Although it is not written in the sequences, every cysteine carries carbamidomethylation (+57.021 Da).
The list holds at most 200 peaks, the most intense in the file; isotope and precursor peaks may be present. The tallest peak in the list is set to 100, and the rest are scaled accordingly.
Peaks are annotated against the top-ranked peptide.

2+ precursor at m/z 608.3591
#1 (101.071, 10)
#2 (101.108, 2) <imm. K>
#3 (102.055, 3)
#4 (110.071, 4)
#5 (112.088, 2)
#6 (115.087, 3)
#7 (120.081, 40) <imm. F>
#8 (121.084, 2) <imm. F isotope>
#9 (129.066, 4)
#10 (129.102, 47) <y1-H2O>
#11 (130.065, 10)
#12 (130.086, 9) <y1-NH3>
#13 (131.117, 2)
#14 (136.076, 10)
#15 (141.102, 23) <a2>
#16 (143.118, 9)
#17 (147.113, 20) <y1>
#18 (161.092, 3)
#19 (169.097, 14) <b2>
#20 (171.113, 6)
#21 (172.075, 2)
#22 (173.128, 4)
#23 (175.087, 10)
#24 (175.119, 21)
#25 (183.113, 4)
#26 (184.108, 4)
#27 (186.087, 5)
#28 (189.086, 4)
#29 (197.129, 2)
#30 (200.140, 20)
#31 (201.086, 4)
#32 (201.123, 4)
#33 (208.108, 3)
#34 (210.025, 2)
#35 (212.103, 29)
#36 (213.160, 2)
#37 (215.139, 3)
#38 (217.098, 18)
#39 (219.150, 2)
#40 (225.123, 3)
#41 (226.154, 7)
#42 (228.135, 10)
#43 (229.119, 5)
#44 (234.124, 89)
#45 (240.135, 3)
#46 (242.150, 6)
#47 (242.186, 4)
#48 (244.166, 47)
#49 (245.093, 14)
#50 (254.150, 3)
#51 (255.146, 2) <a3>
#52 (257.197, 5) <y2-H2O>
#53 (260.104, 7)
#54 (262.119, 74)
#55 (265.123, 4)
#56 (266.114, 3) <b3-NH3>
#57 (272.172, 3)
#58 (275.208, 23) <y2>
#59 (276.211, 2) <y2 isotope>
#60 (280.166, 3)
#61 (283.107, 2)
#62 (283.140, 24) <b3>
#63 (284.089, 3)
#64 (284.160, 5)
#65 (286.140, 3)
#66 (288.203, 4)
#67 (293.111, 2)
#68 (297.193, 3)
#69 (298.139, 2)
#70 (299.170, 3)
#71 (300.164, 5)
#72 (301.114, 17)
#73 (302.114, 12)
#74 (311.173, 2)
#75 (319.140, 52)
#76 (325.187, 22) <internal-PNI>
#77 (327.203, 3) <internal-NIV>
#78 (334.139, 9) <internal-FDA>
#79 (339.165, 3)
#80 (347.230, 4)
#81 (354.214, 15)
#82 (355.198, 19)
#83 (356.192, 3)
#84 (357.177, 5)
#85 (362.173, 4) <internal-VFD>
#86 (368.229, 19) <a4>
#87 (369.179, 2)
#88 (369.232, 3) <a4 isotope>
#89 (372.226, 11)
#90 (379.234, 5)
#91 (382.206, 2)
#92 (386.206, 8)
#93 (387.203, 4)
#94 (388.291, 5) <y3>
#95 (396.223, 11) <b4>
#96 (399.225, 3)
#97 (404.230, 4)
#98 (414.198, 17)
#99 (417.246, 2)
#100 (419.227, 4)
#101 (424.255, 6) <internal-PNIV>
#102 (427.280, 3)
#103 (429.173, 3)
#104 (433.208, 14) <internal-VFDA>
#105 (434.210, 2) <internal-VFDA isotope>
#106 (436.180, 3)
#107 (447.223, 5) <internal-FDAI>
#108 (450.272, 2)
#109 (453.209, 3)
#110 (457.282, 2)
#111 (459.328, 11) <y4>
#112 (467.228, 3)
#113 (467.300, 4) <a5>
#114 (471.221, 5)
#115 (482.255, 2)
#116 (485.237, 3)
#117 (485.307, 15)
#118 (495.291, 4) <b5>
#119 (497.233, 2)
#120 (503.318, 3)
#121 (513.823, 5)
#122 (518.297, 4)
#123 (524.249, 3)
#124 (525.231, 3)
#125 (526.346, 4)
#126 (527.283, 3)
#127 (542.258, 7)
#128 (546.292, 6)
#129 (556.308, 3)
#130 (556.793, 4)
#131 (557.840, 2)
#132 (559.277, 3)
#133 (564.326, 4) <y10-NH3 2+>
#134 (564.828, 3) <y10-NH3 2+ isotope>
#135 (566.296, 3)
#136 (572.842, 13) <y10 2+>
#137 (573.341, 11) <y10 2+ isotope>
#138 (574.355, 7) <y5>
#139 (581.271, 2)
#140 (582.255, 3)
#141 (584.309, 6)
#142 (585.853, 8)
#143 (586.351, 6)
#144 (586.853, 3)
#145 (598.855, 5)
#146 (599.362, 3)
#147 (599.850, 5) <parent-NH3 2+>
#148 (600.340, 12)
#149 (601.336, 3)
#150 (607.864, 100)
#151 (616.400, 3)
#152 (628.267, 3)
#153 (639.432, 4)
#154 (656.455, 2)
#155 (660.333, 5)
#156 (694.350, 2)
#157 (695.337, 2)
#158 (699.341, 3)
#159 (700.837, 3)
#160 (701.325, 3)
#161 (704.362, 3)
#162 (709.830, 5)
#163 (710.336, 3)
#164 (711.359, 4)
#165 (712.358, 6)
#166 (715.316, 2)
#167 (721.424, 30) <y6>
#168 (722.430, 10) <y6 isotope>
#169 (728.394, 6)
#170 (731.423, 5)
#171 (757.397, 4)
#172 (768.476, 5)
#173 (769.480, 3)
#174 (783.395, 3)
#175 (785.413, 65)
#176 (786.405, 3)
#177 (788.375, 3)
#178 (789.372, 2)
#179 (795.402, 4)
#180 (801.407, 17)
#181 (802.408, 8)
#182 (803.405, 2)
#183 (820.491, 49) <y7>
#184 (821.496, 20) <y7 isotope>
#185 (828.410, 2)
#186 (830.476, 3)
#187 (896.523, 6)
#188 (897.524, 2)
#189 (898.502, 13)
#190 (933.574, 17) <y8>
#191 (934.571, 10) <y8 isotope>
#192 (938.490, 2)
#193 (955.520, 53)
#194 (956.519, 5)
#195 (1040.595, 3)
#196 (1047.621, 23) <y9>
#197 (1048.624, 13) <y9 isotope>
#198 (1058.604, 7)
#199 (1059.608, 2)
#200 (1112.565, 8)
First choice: APNIVFDAIKK
ID confidence: high
Calculated monoisotopic mass: 1214.7023 Da | Precursor mass error: +1.1 ppm | Intensity explained: 31% | Bond coverage: 10 of 10 | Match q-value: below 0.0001 | From protein: Adenylate kinase (DPMN_022673, A0A9D4SAZ2) | Precursor neutral mass: 1214.704 Da

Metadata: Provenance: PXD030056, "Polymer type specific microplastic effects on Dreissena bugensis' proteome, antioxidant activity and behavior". The biological material was derived from Dreissena rostriformis bugensis. Conditions of this sample: material: digestive gland. Proteolysis: trypsin. The instrument was Q Exactive HF-X.